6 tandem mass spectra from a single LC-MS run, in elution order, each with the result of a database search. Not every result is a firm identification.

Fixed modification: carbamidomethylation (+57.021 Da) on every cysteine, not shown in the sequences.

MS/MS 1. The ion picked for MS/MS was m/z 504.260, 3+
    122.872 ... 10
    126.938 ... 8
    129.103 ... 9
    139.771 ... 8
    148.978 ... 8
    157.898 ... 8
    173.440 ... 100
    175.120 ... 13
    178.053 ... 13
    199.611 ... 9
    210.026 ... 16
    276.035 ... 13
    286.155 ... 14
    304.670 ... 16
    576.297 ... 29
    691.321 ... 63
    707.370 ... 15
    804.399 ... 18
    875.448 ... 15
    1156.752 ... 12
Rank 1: KHCPLAIDCLQR, probability 0.90
Modified residues: only the fixed ones; Intensity explained: 42%; From protein: Unconventional myosin-VIIa (Myo7a, P97479); Order not fixed by the main ion series: K1-L5, C9-Q11
Assigned peaks: 691.32 -> y5 | 576.30 -> y4 | 804.40 -> y6 | 707.37 -> b6 | 875.45 -> y7 | 286.16 -> y2-NH3 | 175.12 -> y1

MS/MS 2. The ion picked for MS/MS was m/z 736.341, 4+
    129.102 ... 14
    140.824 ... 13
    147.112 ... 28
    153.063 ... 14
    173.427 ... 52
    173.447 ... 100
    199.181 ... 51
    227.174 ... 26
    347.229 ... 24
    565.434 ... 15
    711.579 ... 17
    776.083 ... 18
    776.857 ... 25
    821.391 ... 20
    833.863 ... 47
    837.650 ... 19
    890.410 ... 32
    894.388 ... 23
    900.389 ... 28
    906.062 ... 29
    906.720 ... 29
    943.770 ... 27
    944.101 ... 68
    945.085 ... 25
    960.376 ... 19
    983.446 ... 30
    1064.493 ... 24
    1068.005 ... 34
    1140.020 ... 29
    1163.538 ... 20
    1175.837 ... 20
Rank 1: ILEGDHGSPAGEIDDEDKDKDETETVK, probability 0.90
Modified residues: none; Intensity explained: 48%; From protein: Pericentriolar material 1 protein (Pcm1, Q9R0L6); Order not fixed by the main ion series: E3-A10, G11-E12, D14-K18, D19-K20, D21-E24, T25-V26
Assigned peaks: 944.10 -> y26^3 iso1 | 199.18 -> a2 | 833.86 -> y14^2 | 890.41 -> y15^2 | 983.45 -> y17^2 | 906.06 -> y25^3 | 147.11 -> y1 | 943.77 -> y26^3 | 227.17 -> b2 | 1064.49 -> y9 | 347.23 -> y3 | 1163.54 -> b12 | 821.39 -> y7 | 129.10 -> y1-H2O

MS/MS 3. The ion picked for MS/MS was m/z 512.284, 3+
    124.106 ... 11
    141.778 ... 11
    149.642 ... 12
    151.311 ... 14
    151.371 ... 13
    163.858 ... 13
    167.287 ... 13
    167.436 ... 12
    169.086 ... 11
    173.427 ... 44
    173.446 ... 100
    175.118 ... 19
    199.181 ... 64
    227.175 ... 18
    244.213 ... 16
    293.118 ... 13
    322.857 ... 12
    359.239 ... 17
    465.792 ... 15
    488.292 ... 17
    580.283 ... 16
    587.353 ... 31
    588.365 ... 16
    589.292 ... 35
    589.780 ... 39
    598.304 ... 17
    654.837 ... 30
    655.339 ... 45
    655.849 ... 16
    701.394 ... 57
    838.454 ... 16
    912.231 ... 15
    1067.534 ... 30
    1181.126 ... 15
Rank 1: LLLQDNHNVEALR, probability 0.99
Modified residues: none; Intensity explained: 55%; From protein: Tetratricopeptide repeat protein 21B (Ttc21b, Q0HA38); Order not fixed by the main ion series: D5-N6, A11-L12
Assigned peaks: 199.18 -> a2 | 701.39 -> y6 | 655.34 -> y11^2 iso1 | 589.78 -> y10-NH3^2 | 589.29 -> y10-H2O^2 | 587.35 -> y5 | 654.84 -> y11^2 | 1067.53 -> y9 | 175.12 -> y1 | 227.18 -> b2 | 359.24 -> y3 | 598.30 -> y10^2 | 488.29 -> y4 | 580.28 -> b10-NH3^2 | 838.45 -> y7

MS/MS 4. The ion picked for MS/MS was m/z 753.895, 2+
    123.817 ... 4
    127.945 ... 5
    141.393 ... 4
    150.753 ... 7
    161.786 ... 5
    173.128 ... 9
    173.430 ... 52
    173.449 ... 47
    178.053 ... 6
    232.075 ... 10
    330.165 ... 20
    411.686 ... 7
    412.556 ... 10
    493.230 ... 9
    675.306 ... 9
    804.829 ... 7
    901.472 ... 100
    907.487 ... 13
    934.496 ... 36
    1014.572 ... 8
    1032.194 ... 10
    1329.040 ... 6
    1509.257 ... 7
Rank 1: SLEYIPSSPASLSR, probability 0.60
Assigned peaks: 901.47 -> y9 | 330.17 -> b3 | 173.13 -> a2 | 493.23 -> b4 | 1014.57 -> y10

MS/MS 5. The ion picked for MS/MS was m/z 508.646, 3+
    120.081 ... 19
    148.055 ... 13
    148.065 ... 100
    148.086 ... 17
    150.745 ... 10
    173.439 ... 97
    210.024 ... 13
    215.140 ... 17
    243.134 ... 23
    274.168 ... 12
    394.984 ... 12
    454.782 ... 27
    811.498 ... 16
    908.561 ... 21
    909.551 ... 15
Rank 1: LELFLPPQLKPTK, probability 0.90
Modified residues: none; Intensity explained: 30%; From protein: Protein LKAAEAR1 (Lkaaear1, Q8BIG2); Order not fixed by the main ion series: L1-E2, L3-L5, P7-K13
Assigned peaks: 454.78 -> y8^2 | 243.13 -> b2 | 908.56 -> y8 | 120.08 -> immonium F | 215.14 -> a2 | 811.50 -> y7

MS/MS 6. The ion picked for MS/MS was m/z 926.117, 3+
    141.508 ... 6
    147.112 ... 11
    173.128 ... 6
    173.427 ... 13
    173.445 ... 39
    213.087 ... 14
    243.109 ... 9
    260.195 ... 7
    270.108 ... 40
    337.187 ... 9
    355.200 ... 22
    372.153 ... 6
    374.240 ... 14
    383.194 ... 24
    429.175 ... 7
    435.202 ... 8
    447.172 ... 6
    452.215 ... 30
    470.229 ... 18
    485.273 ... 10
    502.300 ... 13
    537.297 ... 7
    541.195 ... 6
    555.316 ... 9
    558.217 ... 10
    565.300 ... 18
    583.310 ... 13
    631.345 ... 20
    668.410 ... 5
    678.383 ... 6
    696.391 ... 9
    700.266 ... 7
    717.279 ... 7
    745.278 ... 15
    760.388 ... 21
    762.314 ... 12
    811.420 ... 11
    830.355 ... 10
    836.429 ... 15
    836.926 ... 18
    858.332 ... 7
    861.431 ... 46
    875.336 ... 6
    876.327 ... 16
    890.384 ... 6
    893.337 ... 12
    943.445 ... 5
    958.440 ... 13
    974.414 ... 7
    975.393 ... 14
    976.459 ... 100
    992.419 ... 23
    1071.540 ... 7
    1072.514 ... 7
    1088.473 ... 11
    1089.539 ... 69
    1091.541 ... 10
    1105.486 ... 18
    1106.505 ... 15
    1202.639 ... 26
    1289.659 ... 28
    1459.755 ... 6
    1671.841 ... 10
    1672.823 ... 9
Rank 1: ADNQEGFMVIPDGLSLLDTEEQNLK, probability 0.99
Modified residues: none; Intensity explained: 70%; From protein: Coiled-coil domain-containing protein 13 (Ccdc13, D3YV10); Order not fixed by the main ion series: A1-Q4, G6-F7, P11-D12, G13-L14
Assigned peaks: 976.46 -> y8 | 1089.54 -> y9 | 861.43 -> y7 | 270.11 -> int(PDG) | 1289.66 -> y11 | 1202.64 -> y10 | 383.19 -> int(IPDG) | 992.42 -> b9 | 760.39 -> y6 | 631.35 -> y5 | 1105.49 -> b10 | 836.93 -> y15^2 iso1 | 876.33 -> b8-NH3 | 745.28 -> b7-NH3 | 836.43 -> y15^2 | 374.24 -> y3 | 975.39 -> b9-NH3 | 213.09 -> int(PD) | 958.44 -> y8-H2O | 502.30 -> y4 | 583.31 -> int(PDGLSL) | 893.34 -> b8 | 762.31 -> b7 | 147.11 -> y1 | 1088.47 -> b10-NH3 | 485.27 -> y4-NH3 | 1671.84 -> y15 | 558.22 -> b5 | 243.11 -> int(NQ) | 429.18 -> b4 | 1072.51 -> y9-NH3 | 1071.54 -> y9-H2O | 260.20 -> y2 | 974.41 -> b9-H2O | 541.20 -> b5-NH3 | 1459.76 -> y13 | 372.15 -> int(NQE) | 875.34 -> b8-H2O

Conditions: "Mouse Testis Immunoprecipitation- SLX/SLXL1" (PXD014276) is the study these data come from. Organism of origin: Mus musculus. Sample conditions: material: testis lysate; treatment: SLX/SLXL1 antibody immunoprecipitation. Digestion of the proteins employed trypsin. Fragmentation | HCD.